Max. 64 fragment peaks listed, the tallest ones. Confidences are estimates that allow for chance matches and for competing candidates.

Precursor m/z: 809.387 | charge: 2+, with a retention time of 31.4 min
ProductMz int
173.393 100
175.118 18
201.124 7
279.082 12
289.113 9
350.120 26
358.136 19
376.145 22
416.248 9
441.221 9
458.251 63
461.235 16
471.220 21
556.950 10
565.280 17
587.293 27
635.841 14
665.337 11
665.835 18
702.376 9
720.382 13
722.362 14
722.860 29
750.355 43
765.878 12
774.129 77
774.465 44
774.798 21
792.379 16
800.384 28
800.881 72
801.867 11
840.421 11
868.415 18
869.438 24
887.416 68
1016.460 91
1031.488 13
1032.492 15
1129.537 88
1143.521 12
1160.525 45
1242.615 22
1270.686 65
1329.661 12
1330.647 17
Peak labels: 175.118 y1+ +R, 458.251 y3+ +PW, 587.293 y4+ +E, 750.355 y5+ +Y, 887.416 y6+ +H, 1016.460 y7+ +E, 1129.537 y8+ +L, 565.280 y8++, 1242.615 y9+ +L, 1329.661 y10+ +S, 665.337 y10++, 722.362 y11++ +N, 765.878 y12++ +S, 289.113 b3+ +SSN, 376.145 b4+ +S, 868.415 b8+, 1031.488 b9+ +Y, 1160.525 b10+ +E, 441.221 y3-NH3+, 358.136 b4-H2O+, 471.220 b5-H2O+, 840.421 a8+, 800.384 parent-H2O++, 800.881 parent-NH3++, 201.124 int SL, 665.835 y10++ iso1, 1032.492 b9+ iso1
Call: SSNSLLEHYEPWR, confident, 99%
Modifications: none
Elemental formula: C72H104N20O23
Theoretical neutral mass: 1616.7583 Da
Bond coverage: 11 of 12
From protein: Methionine--tRNA ligase (metG, A0A0D8FYT4)
Location: 412-424
Order taken from the database: P11-W12

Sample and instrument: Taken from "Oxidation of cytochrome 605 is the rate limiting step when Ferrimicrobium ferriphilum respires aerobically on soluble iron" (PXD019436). Sampled organism(s): Ferrimicrobium acidiphilum DSM 19497. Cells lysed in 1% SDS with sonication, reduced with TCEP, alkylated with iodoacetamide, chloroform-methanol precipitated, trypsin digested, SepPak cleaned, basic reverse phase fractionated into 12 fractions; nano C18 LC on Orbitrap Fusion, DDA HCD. Experimental condition: run type: fraction series; strain: DSM 19497; material: cells; fraction: basic reverse phase fraction 09. Digest: trypsin. Mass spectrometer: Orbitrap Fusion. Fragmentation method: HCD.